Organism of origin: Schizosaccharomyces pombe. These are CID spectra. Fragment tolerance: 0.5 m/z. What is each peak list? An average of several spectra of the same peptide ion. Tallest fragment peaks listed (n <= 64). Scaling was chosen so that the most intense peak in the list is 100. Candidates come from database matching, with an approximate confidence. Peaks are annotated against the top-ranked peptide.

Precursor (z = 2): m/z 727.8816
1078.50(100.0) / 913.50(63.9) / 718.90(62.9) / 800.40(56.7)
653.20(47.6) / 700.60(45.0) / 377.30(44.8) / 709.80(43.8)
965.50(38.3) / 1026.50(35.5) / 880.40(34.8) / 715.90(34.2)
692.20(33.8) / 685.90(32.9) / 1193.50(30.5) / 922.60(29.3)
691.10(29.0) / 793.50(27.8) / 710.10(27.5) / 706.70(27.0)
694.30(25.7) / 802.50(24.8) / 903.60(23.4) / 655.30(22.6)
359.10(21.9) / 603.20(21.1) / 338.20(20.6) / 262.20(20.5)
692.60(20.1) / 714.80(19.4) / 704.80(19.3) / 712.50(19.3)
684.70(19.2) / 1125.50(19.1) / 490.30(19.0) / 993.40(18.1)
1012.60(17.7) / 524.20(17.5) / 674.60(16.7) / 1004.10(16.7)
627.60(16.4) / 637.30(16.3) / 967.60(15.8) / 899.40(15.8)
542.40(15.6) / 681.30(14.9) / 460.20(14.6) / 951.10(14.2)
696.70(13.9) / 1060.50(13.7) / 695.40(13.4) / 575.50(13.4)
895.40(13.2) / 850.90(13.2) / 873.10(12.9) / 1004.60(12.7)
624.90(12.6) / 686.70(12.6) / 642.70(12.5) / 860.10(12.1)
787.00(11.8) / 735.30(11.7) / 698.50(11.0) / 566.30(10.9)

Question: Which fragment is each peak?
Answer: 262.20 y2 +SR, 377.30 y3 +D, 490.30 y4 +I, 653.20 y5 +Y, 800.40 y6 +M(ox), 913.50 y7 +L, 1026.50 y8 +L, 1125.50 y9 +V, 542.40 b5, 655.30 b6 +L, 802.50 b7 +M(ox), 965.50 b8 +Y, 1078.50 b9 +I, 1193.50 b10 +D, 359.10 y3-H2O, 895.40 y7-H2O, 524.20 b5-H2O, 637.30 b6-H2O, 1060.50 b9-H2O, 718.90 prec-H2O 2+

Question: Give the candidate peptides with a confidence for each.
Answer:
  SLEVLLM(ox)YIDSR [99%]

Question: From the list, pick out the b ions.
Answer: b5, b6, b7, b8, b9 and b10.